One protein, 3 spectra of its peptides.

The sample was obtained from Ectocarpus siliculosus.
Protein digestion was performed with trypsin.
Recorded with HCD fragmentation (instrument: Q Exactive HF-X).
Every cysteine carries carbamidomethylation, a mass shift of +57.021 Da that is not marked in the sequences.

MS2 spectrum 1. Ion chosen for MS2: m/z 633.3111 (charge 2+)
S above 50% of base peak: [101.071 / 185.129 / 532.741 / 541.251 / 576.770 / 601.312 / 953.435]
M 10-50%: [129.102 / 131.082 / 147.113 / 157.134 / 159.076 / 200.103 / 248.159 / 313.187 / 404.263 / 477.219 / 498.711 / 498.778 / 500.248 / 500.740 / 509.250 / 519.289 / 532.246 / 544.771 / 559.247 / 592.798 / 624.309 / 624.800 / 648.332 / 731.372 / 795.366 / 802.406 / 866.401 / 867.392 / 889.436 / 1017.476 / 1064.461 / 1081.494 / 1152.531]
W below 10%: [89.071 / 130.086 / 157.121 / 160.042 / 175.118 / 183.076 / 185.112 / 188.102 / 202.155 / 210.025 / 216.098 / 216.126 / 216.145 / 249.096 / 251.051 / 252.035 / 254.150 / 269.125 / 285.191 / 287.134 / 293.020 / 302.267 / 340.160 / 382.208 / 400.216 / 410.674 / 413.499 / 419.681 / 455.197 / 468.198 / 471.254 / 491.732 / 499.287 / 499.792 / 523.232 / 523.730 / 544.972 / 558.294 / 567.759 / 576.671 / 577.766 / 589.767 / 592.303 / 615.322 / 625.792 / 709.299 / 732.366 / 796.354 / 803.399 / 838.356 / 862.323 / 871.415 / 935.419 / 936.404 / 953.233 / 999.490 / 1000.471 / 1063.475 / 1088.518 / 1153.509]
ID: IAQSAM[Oxidation]EDRTK
Estimated probability: 99%
Not ruled out: nothing close
Fragment annotation:
parent-CH4SO²⁺	601.31
y10²⁺	576.77
y8	953.44
y9-NH3²⁺	532.74
Q immonium	101.07
y9²⁺	541.25
b2	185.13
a2	157.13
y9-H2O²⁺	532.25
y8-CH4SO	889.44
b3	313.19
y7	866.40
y6	795.37
y3	404.26
y10-CH4SO²⁺	544.77
y9	1081.49
internal AQ	200.10
internal SA-CO	131.08
y1-H2O	129.10
internal SA	159.08
y9-CH4SO²⁺	509.25
y5	648.33
parent-H2O²⁺	624.31
y6-CH4SO	731.37
y10	1152.53
y7-CH4SO	802.41
y1	147.11
parent-NH3²⁺	624.80
y4	519.29
y9-NH3	1064.46
y2	248.16
y8²⁺	477.22
internal QS	216.10
y10-H2O²⁺	567.76
b4	400.22
y1-NH3	130.09
internal AQS-H2O	269.13
internal AQS	287.13
y8-H2O	935.42
y8-NH3	936.40
internal QS-CO	188.10
b4-H2O	382.21
a3	285.19
y9-H2O	1063.48
b5	471.25

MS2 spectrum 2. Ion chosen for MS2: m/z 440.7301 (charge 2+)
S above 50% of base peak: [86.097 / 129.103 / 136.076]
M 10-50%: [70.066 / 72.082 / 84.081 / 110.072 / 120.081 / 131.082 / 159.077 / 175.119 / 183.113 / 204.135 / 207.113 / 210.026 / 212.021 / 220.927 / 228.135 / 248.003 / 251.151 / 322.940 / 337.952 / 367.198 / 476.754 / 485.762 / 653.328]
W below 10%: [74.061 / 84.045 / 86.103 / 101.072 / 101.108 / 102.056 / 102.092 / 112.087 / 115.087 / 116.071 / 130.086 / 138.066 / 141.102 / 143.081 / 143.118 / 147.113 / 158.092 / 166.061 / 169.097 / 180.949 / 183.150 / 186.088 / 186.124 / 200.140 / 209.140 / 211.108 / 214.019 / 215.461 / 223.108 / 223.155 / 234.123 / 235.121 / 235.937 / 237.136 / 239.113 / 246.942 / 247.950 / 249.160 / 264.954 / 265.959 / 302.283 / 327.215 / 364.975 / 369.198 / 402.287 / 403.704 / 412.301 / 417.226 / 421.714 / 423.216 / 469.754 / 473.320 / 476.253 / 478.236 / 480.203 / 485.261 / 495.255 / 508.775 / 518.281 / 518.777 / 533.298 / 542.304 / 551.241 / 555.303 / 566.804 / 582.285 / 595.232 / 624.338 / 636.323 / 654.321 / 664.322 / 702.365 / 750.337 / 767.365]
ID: LNASQYGK
Estimated probability: 99%
Not ruled out: nothing close
Fragment annotation:
L/I immonium	86.10
y1-H2O	129.10
Y immonium	136.08
K-NH3 immonium	84.08
b2	228.14
y6	653.33
y3	367.20
y2	204.14
y5	582.29
y1	147.11
b2-NH3	211.11
y2-H2O	186.12
y7	767.37
y1-NH3	130.09
a2	200.14
Q immonium	101.07
y7-NH3	750.34
Q-NH3 immonium	84.05
y4	495.26
y4-NH3	478.24
K immonium	101.11

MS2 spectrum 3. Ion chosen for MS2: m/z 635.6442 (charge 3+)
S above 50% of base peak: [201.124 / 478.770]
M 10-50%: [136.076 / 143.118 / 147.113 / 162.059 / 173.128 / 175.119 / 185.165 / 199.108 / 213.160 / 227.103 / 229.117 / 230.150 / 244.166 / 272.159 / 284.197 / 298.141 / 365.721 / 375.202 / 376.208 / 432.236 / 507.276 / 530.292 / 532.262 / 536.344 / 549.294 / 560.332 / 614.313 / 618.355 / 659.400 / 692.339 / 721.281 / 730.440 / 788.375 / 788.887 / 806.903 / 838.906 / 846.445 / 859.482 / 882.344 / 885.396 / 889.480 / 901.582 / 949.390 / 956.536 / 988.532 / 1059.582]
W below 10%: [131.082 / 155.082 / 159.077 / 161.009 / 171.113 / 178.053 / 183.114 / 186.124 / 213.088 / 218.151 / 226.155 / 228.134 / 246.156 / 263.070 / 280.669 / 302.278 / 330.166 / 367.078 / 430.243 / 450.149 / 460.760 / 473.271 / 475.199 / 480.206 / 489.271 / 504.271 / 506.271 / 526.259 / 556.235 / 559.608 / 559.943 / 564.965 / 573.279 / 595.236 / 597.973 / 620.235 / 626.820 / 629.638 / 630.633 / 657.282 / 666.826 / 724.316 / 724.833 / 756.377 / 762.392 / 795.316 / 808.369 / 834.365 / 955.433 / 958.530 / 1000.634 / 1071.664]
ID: DLTKDM[Oxidation]NDPEAVKWAR
Estimated probability: 99%
Not ruled out: nothing close
Fragment annotation:
y8²⁺	478.77
a2	201.12
y6	730.44
y8	956.54
y4	560.33
y3	432.24
y1	175.12
y7	859.48
b8	949.39
y5	659.40
b2	229.12
internal PE	227.10
parent-CH4SO³⁺	614.31
y4-NH3²⁺	272.16
b8-CH4SO	885.40
y14²⁺	838.91
internal TK	230.15
internal PE-CO	199.11
y13²⁺	788.38
internal PEA	298.14
y6²⁺	365.72
internal AV-CO	143.12
y14-CH4SO²⁺	806.90
y14³⁺ isotope	559.94
y7²⁺	430.24
y4²⁺	280.67
y14³⁺	559.61
b3	330.17
y2	246.16
internal AV	171.11
parent-H2O³⁺	629.64
internal DP	213.09
internal DM[Oxidation]	263.07
b7	834.37
b8²⁺	475.20
y11²⁺	666.83

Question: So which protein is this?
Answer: Uncharacterized protein (Esi_0479_0011, D7G2I8).

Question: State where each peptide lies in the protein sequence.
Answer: LNASQYGK (25-32), DLTKDMNDPEAVKWAR (37-52), IAQSAMEDRTK (57-67).

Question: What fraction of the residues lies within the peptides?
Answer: 22% of the sequence (35 out of 160 residues).